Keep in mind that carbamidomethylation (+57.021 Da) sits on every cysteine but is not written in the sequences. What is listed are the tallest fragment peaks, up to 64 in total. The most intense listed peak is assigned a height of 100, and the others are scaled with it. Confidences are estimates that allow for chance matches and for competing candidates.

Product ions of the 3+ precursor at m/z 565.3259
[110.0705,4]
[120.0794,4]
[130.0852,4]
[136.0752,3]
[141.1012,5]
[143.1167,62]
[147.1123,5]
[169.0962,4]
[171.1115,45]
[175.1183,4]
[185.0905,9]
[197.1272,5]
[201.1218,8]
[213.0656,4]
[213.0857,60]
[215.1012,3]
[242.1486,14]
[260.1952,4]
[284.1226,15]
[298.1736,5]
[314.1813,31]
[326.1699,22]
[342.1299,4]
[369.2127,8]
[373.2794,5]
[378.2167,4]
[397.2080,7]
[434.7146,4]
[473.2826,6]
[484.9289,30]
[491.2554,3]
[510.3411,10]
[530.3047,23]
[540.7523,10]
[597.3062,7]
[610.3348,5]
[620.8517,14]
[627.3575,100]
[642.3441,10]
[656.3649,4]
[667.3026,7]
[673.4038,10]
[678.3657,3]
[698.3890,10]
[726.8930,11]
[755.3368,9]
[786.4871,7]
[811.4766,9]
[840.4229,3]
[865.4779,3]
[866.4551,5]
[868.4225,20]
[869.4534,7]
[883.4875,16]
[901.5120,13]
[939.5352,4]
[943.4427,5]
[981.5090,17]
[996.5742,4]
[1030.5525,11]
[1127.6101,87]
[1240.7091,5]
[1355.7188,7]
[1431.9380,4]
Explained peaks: {"175.1183": "y1", "473.2826": "y5", "530.3047": "y6", "627.3575": "y7", "314.1813": "y7++", "698.3890": "y8", "811.4766": "y9", "939.5352": "y10", "215.1012": "b2", "642.3441": "b6", "883.4875": "b8", "996.5742": "b9", "610.3348": "y7-NH3", "284.1226": "b3-H2O", "397.2080": "b4-H2O", "865.4779": "b8-H2O", "866.4551": "b8-NH3", "242.1486": "GAL internal"}
Rank 1: VDSLNLLQLAPGGALGR
Confidence in the match: 0.99
Other candidates: nothing close
PTMs: none
Elemental formula: C74H128N22O23
Mass error: +2.1 ppm
Share of listed intensity explained: 32%
Backbone bonds with an ion: 9 of 16
From protein: Ribosomal protein RPL4 (RPL4, S8ESF3)
Residues: 265-281
Order not shown by the fragments: V1-D2, S3-L6, G13-G16

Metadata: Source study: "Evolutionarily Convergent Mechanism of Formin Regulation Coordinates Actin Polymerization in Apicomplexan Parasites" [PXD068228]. Source organism: Toxoplasma gondii ME49. The sample: strain: ME49; extract: in-gel tryptic digest. The sample was digested using trypsin. Source instrument: Orbitrap Eclipse.